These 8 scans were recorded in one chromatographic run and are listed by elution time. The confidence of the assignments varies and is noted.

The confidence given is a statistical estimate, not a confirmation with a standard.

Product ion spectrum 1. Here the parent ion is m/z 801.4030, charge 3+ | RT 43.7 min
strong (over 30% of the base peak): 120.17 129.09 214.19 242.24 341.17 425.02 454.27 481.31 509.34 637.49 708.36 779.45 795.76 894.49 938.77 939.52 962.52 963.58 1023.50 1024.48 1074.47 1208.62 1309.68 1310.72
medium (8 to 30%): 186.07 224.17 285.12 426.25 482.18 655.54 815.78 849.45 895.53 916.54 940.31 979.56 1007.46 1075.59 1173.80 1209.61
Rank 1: QLFHPDQLLTGKEDAANNYAR selected as M+1
Conf.: more likely than not
Could also be: QLFHPDQLITGKEDAANNYAR selected as M+1, less likely
The I/L forms fit the peaks equally well.
Peak labels, taking the likeliest candidate: 637.49 -> y5; 708.36 -> y6; 779.45 -> y7; 894.49 -> y8; 1023.50 -> y9; 1208.62 -> y11; 1309.68 -> y12; 655.54 -> y12 2+; 938.77 -> y17 2+; 1007.46 -> y18 2+; 242.24 -> b2; 979.56 -> b8; 224.17 -> b2-H2O; 509.34 -> b4-NH3; 849.45 -> b7-NH3; 962.52 -> b8-NH3; 214.19 -> a2; 120.17 -> imm F; 895.53 -> y8 iso1; 1024.48 -> y9 iso1; 1209.61 -> y11 iso1; 1310.72 -> y12 iso1

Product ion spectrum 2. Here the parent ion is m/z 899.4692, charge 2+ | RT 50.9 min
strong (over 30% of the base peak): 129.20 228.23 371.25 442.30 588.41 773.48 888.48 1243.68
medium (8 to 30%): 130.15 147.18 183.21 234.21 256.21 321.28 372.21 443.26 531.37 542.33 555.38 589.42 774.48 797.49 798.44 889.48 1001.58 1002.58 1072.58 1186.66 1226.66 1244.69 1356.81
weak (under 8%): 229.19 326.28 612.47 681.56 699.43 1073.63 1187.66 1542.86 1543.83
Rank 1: (cam)-VVDALGNAIDGQGPISSK
Conf.: more likely than not
Peak labels: 147.18 -> y1; 234.21 -> y2; 321.28 -> y3; 531.37 -> y5; 588.41 -> y6; 773.48 -> y8; 888.48 -> y9; 1001.58 -> y10; 1072.58 -> y11; 1186.66 -> y12; 1243.68 -> y13; 1356.81 -> y14; 1542.86 -> y16; 256.21 -> b2; 371.25 -> b3; 442.30 -> b4; 555.38 -> b5; 612.47 -> b6; 797.49 -> b8; 699.43 -> y7-NH3; 1226.66 -> y13-NH3; 129.20 -> a1; 228.23 -> a2; 372.21 -> b3 iso1; 443.26 -> b4 iso1; 589.42 -> y6 iso1; 774.48 -> y8 iso1; 798.44 -> b8 iso1; 889.48 -> y9 iso1; 1002.58 -> y10 iso1; 1073.63 -> y11 iso1; 1187.66 -> y12 iso1; 1244.69 -> y13 iso1; 1543.83 -> y16 iso1

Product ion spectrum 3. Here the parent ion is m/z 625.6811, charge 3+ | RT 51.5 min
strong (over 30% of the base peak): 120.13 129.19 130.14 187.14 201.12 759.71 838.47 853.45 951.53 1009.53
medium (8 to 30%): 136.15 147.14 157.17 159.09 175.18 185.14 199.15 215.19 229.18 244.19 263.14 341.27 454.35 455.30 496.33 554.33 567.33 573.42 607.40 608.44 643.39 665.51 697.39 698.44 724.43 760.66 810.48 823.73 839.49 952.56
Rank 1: DLKPENLLIDDKGYLK selected as M+1
Conf.: almost certain
Peak labels: 147.14 -> y1; 608.44 -> y5; 838.47 -> y7; 951.53 -> y8; 759.71 -> y13 2+; 823.73 -> y14 2+; 229.18 -> b2; 454.35 -> b4; 697.39 -> b6; 810.48 -> b7; 129.19 -> y1-H2O; 567.33 -> b10-H2O 2+; 201.12 -> a2; 136.15 -> imm Y; 839.49 -> y7 iso1; 952.56 -> y8 iso1

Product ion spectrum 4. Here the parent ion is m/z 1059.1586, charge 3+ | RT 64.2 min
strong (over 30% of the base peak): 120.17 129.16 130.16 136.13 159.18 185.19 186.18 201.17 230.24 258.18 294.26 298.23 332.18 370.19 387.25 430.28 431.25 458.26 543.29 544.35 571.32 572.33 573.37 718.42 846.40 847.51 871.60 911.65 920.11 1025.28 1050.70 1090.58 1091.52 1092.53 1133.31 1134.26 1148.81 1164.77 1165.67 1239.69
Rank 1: C(cam)PEALFQPSFLGMESAGIHETTYNSIM(ox)K selected as M+1
Conf.: highly likely
Could also be: C(cam)PEALFQPSFLGM(ox)ESAGIHETTYNSIMK selected as M+1, less likely
Too few site-determining ions to place the modification firmly.
Peak labels, taking the likeliest candidate: 294.26 -> y2; 1239.69 -> y10; 258.18 -> b2; 387.25 -> b3; 458.26 -> b4; 571.32 -> b5; 718.42 -> b6; 846.40 -> b7; 129.16 -> y1-H2O; 230.24 -> a2; 120.17 -> imm F; 136.13 -> imm Y

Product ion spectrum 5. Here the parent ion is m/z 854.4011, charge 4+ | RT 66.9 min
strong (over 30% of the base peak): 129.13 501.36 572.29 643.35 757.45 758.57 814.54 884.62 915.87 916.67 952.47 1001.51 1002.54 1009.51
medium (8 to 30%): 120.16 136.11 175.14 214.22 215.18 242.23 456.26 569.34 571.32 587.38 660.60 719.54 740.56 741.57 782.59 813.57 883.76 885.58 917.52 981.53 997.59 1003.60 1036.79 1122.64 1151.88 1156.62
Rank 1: EGSSLDWSHITEQIGM(ox)FC(cam)YTGLKPEQVER selected as M+1
Conf.: highly likely
Peak labels: 175.14 -> y1; 757.45 -> y6; 1156.62 -> y10; 915.87 -> y15 2+; 1036.79 -> y17 2+; 1151.88 -> y19 2+; 456.26 -> b5-H2O; 571.32 -> b6-H2O; 660.60 -> y11 2+ or y5; 981.53 -> b9-H2O or y8-NH3; 120.16 -> imm F; 136.11 -> imm Y; 758.57 -> y6 iso1

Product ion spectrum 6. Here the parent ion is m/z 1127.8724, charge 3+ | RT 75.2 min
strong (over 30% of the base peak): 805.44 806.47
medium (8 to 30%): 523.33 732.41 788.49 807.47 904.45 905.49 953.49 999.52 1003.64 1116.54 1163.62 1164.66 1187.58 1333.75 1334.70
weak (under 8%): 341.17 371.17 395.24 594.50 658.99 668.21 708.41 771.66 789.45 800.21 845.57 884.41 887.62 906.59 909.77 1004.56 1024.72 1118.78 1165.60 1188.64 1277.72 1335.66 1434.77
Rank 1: SHGLQPDAFYAM(ox)ELLEQTGLC(cam)VVPGSGFGQR selected as M+1
Conf.: almost certain
Peak labels: 708.41 -> y7; 805.44 -> y8; 904.45 -> y9; 1003.64 -> y10; 1163.62 -> y11; 1333.75 -> y13; 1434.77 -> y14; 395.24 -> b4; 523.33 -> b5; 953.49 -> b9; 1116.54 -> b10; 1187.58 -> b11; 594.50 -> b11 2+; 732.41 -> b13 2+; 845.57 -> b15 2+; 1024.72 -> b18 2+; 788.49 -> b8-H2O or y8-NH3; 905.49 -> y9 iso1; 1004.56 -> y10 iso1; 1164.66 -> y11 iso1; 1188.64 -> b11 iso1

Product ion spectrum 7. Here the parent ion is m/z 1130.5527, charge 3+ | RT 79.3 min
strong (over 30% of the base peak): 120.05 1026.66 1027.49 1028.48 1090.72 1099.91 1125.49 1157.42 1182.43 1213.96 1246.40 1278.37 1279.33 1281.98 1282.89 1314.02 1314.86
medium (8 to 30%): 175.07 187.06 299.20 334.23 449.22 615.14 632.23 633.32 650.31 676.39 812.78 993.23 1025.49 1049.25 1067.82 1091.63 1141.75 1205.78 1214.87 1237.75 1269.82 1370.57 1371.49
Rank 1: DAFDNSIAELDTLDEDKYKDSTLIM(ox)QLLR selected as M+1
Conf.: almost certain
Peak labels: 175.07 -> y1; 676.39 -> y5; 1090.72 -> y9; 1205.78 -> y10; 1049.25 -> y17 2+; 1099.91 -> y18 2+; 1157.42 -> y19 2+; 1213.96 -> y20 2+; 1278.37 -> y21 2+; 1314.02 -> y22 2+; 1370.57 -> y23 2+; 187.06 -> b2; 334.23 -> b3; 449.22 -> b4; 650.31 -> b6; 632.23 -> b6-H2O; 633.32 -> b6-NH3; 120.05 -> imm F; 1091.63 -> y9 iso1

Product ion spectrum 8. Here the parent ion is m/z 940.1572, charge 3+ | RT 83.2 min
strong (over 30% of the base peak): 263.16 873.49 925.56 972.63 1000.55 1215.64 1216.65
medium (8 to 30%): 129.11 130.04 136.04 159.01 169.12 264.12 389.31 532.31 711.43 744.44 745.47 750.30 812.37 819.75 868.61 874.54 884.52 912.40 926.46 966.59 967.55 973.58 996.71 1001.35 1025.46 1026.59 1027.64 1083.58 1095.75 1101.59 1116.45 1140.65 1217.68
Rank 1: VRWEQLLTGTAM(ox)SINEVENQILTR selected as M+1
Conf.: highly likely
Peak labels: 389.31 -> y3; 744.44 -> y6; 873.49 -> y7; 972.63 -> y8; 1101.59 -> y9; 1215.64 -> y10; 812.37 -> b6; 925.56 -> b7; 1083.58 -> b9; 159.01 -> imm W; 874.54 -> y7 iso1; 926.46 -> b7 iso1; 973.58 -> y8 iso1; 1216.65 -> y10 iso1

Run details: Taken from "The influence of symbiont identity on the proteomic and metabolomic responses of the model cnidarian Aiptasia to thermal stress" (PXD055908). The sample was sourced from Exaiptasia diaphana. Experimental condition: material: host tissue fraction (symbionts removed). Proteolysis was carried out with trypsin. The measurements used Orbitrap Fusion Lumos as the mass spectrometer and HCD for fragmentation. Fragment tolerance: 0.5 m/z.